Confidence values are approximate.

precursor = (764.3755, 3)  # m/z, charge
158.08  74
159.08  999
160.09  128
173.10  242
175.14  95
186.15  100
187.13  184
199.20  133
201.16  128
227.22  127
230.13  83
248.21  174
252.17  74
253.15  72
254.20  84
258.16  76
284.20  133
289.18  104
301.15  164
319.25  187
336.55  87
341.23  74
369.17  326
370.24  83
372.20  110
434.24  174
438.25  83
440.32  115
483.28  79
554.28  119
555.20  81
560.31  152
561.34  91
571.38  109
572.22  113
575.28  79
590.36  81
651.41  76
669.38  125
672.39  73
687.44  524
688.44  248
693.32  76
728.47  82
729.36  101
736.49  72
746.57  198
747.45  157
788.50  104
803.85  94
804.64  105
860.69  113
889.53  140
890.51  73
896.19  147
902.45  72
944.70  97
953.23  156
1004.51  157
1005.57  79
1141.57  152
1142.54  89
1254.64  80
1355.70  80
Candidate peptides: {"EAWNAINHTLHDTTPGVDATK": "near certain, 99%"}
Mods: none; Calculated mass: 2290.0978 Da; Order not shown by the fragments: E1-A2, N7-H8, G16-V17, T20-K21
Ions assigned: 248.21 is y2, 319.25 is y3, 434.24 is y4, 590.36 is y6, 687.44 is y7, 788.50 is y8, 889.53 is y9, 1004.51 is y10, 1141.57 is y11, 571.38 is y11 2+, 1254.64 is y12, 1355.70 is y13, 803.85 is y15 2+, 860.69 is y16 2+, 896.19 is y17 2+, 953.23 is y18 2+, 201.16 is b2, 572.22 is b5, 301.15 is y3-H2O, 369.17 is b3-H2O, 483.28 is b4-H2O, 554.28 is b5-H2O, 173.10 is a2, 669.38 is y7-H2O or y13-H2O 2+, 159.08 is immonium W, 370.24 is b3-H2O isotope, 688.44 is y7 isotope, 890.51 is y9 isotope, 1005.57 is y10 isotope, 1142.54 is y11 isotope

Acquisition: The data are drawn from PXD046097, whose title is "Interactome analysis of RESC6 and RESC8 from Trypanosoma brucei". Taxon: Trypanosoma brucei. Sample conditions: strain: procyclic form 29-13; material: mitochondrial extract; extract: streptavidin pulldown of biotinylated proteins; genotype: RESC8-TurboID, RESC14 RNAi. Protease: trypsin. Acquisition: HCD on Orbitrap Fusion Lumos. MS2 resolution: low (0.5 m/z tolerance).